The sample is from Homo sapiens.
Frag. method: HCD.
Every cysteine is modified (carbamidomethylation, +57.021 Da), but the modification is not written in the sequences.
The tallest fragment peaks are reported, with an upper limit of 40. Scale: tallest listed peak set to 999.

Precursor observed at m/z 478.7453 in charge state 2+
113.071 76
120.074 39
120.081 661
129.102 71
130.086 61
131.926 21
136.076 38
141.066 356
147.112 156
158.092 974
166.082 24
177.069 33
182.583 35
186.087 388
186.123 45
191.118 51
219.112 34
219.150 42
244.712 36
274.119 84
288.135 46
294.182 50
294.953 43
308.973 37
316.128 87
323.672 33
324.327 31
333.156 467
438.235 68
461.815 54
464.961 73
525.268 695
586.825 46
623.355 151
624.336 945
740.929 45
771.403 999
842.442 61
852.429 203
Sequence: NAFVSGSFK - confident
Mods: none
Chemical formula: C44H65N11O13
Monoisotopic mass: 955.4763 Da
Mass error: -0.3 ppm
Share of listed intensity explained: 78%
Cleavages seen: 7 of 8
Protein: General transcription factor 3C polypeptide 3 (GTF3C3, Q9Y5Q9)
Position in protein: 742-750
Stretches of unproven order: G6-S7
Ions assigned:
- immonium F, 120.081
- y(1)-H2O, 129.102
- y(1)-NH3, 130.086
- y(1), 147.112
- a(2), 158.092
- b(2), 186.087
- internal AF-CO, 191.118
- internal AF, 219.112
- y(2), 294.182
- b(3)-NH3, 316.128
- b(3), 333.156
- y(4), 438.235
- y(5), 525.268
- y(6), 624.336
- y(7), 771.403
- y(8), 842.442